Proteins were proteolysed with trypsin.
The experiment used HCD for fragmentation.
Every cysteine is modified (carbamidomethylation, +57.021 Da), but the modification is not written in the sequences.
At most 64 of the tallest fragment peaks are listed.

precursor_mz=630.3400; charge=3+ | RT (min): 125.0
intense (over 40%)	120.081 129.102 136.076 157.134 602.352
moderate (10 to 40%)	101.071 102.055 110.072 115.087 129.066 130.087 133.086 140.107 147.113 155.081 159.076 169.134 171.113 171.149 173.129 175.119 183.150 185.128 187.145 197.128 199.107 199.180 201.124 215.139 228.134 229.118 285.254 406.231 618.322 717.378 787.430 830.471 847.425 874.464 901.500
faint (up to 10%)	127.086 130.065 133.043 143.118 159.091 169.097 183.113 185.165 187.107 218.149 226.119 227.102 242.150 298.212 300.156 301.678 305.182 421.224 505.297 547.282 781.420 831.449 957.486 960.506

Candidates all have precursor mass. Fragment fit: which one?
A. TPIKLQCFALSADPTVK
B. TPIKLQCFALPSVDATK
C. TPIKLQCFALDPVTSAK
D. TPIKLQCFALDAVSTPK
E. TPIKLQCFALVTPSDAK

Answer: C (TPIKLQCFALDPVTSAK). Matched b and y ions by option: 5 for A, 5 for B, 11 for C, 7 for D and 6 for E.

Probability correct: 0.90
Peak identities: 147.113 = y1; 218.149 = y2; 305.182 = y3; 406.231 = y4; 505.297 = y5; 602.352 = y6; 301.678 = y6(2+); 717.378 = y7; 830.471 = y8; 901.500 = y9; 199.107 = b2; 129.102 = y1-H2O; 130.087 = y1-NH3; 201.124 = y2-NH3; 171.113 = a2; 300.156 = internal-ALD; 101.071 = Imm-Q; 120.081 = Imm-F; 133.043 = Imm-C(cam)